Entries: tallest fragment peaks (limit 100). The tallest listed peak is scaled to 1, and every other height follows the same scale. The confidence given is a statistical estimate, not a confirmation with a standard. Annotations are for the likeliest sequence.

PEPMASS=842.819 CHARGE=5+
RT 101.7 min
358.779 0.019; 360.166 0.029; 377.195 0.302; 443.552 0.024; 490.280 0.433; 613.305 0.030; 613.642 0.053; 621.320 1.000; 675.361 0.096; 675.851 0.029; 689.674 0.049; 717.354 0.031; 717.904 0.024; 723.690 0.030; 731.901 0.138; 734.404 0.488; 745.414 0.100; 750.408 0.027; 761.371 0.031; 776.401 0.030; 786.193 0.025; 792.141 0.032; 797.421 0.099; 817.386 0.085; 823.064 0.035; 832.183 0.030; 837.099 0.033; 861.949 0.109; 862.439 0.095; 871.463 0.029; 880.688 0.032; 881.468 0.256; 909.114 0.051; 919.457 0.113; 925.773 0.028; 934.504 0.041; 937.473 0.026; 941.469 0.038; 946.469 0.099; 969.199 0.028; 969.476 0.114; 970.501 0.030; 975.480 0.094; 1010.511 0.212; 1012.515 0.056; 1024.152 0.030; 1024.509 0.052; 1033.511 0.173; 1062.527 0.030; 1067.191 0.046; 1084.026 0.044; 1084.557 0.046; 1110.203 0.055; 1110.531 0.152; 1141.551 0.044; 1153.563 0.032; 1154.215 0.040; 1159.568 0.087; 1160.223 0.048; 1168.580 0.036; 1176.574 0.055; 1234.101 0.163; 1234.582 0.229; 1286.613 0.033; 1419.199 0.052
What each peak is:
mz,ion
377.195,y(3) +MAR
490.280,y(4) +L
621.320,y(5) +M
734.404,y(6) +I
881.468,y(7) +F
1010.511,y(8) +E
1286.613,y(10) +FE
871.463,b(7)
675.361,b(11)^2
731.901,b(12)^2 +I
797.421,b(13)^2 +M
861.949,b(14)^2 +E
919.457,b(15)^2 +D
613.305,b(15)^3
1033.511,b(17)^2 +LD
1084.026,b(18)^2 +T
1176.574,b(20)^2 +NA
1234.101,b(21)^2 +D
823.064,b(21)^3
1067.191,b(27)^3
1110.203,b(28)^3 +E
360.166,y(3)-17
1024.509,b(17)-18^2
613.642,b(15)^3 M+1
1110.531,b(28)^3 M+1
Rank 1: KENKNEKVIEHIMEDLDTNADKQLSFEEFIMLMAR isolated at M+1
Certainty: 0.70
Other contenders: KENKNEKVIEHIMEDLDTN[Deamidated]ADKQLSFEEFIMLMAR [0.15]
Taxon: Homo sapiens

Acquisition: Species sampled: Homo sapiens. The enzyme used for digestion was trypsin. Fragmented using HCD.